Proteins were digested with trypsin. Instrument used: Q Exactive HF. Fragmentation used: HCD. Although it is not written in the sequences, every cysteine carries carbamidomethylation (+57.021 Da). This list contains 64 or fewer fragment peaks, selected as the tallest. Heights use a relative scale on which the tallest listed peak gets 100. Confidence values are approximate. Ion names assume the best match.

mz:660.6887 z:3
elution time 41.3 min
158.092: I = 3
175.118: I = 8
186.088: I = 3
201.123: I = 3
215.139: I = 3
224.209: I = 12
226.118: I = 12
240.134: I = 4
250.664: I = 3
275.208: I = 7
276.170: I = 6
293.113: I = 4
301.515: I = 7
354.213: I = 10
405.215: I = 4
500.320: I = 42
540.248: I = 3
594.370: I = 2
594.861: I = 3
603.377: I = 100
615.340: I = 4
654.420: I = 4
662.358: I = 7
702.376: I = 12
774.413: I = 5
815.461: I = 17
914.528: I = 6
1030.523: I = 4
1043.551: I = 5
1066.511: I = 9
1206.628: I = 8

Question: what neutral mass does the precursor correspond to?
Applying (m/z − 1.00728) × 3 yields 1979.044 Da.

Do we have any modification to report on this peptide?
No, there is none to report.

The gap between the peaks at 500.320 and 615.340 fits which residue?
A difference of 115.020 is observed; it matches aspartate (D), residue mass 115.027.

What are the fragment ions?
- 275.208: y2
- 500.320: y4
- 250.664: y4++
- 615.340: y5
- 702.376: y6
- 815.461: y7
- 914.528: y8
- 1206.628: y10
- 276.170: b2
- 405.215: b3
- 774.413: b7
- 1066.511: b9
- 354.213: int PQK

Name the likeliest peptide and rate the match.
- FKEINAAYEVLSDPQKK (near certain, 99%)

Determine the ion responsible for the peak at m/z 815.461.
mz=815.461; ion=y7; description=the last 7 residues (LSDPQKK), charge 1+

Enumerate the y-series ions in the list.
y2, y4, y5, y6, y7, y8 and y10.

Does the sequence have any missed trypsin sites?
After K2 and K16; 2 in total.

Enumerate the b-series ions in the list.
b2, b3, b7 and b9.